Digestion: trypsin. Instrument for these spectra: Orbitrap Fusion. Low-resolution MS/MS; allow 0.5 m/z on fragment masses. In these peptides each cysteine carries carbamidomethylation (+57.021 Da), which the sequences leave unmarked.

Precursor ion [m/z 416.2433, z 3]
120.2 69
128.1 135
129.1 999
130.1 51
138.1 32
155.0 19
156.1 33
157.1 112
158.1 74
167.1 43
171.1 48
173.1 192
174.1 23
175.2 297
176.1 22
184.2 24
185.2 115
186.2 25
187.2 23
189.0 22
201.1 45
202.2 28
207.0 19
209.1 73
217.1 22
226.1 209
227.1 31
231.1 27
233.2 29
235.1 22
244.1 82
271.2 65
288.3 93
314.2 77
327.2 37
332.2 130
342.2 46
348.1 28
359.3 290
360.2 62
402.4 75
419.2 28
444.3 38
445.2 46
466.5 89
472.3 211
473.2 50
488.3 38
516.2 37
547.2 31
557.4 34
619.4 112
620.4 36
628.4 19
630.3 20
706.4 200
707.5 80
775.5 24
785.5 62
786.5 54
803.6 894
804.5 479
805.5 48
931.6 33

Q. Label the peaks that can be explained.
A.
m/z 120.2: immonium F
m/z 157.1: y1-18
m/z 173.1: a2
m/z 175.2: y1
m/z 201.1: b2
m/z 288.3: y2
m/z 342.2: y3-17
m/z 359.3: y3
m/z 360.2: y3 13C
m/z 402.4: y7^2
m/z 444.3: b4
m/z 466.5: y8^2
m/z 472.3: y4
m/z 473.2: y4 13C
m/z 619.4: y5
m/z 620.4: y5 13C
m/z 628.4: b6
m/z 706.4: y6
m/z 707.5: y6 13C
m/z 775.5: b7
m/z 785.5: y7-18
m/z 803.6: y7
m/z 804.5: y7 13C
m/z 931.6: y8

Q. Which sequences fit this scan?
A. {"VTDKPSFIALR": "99%"}

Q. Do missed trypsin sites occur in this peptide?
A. The peptide contains none.

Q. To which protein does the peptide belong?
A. Transketolase (tkt, A0QWY0), residues 256 to 266.

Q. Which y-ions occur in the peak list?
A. y1, y2, y3, y4, y5, y6, y7 and y8.